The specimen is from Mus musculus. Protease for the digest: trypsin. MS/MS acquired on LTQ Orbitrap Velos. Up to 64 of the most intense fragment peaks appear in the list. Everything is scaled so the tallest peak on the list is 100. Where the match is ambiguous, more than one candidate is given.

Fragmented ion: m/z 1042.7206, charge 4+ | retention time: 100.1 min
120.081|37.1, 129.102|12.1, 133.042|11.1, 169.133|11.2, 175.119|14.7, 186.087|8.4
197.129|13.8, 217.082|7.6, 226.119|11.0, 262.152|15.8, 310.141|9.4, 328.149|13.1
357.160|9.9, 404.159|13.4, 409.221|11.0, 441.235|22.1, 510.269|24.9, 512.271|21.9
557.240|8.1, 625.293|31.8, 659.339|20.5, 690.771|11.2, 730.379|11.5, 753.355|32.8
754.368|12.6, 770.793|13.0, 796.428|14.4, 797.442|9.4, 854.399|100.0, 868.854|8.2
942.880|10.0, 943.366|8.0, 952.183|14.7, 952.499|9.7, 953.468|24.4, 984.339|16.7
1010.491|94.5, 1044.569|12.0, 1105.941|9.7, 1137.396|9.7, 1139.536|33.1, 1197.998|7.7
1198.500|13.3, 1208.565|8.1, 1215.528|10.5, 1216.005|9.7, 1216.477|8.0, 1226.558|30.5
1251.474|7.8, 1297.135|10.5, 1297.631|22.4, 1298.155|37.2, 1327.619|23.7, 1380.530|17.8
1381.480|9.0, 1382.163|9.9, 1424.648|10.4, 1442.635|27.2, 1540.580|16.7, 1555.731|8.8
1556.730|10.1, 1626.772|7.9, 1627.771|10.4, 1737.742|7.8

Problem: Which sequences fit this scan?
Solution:
1. DKC(cam)PC(cam)C(cam)YGPLEC(cam)PVFPTELAFALDTSEGVTQDTFSR	high, 98%

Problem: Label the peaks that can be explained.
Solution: {"y1": 175.12, "y2": 262.15, "y3": 409.22, "y4": 510.27, "y5": 625.29, "y6": 753.36, "y7": 854.40, "y8": 953.47, "y9": 1010.49, "y10": 1139.54, "y11": 1226.56, "y12": 1327.62, "y13": 1442.64, "y14": 1555.73, "y15": 1626.77, "b3": 404.16, "b7": 984.34, "b10": 1251.47, "b11": 1380.53, "b11 2+": 690.77, "b12": 1540.58, "b12 2+": 770.79, "b14 2+": 868.85, "b18 2+": 1105.94, "b20 2+": 1198.00, "y11-H2O": 1208.57, "y13-H2O": 1424.65, "b2-H2O": 226.12, "internal PV-CO": 169.13, "internal PV": 197.13, "internal DT": 217.08, "internal PTE-H2O": 310.14, "internal PTE": 328.15, "internal C(cam)PV": 357.16, "internal PTEL": 441.24, "internal PTELA": 512.27, "internal PTELAF": 659.34, "imm F": 120.08, "imm C(cam)": 133.04, "b20 2+ 13C": 1198.50, "y14 13C": 1556.73, "y15 13C": 1627.77}

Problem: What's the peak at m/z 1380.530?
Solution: The signal at m/z 1380.530 is annotated b11: the first 11 residues (DKCPCCYGPLE), charge 1+.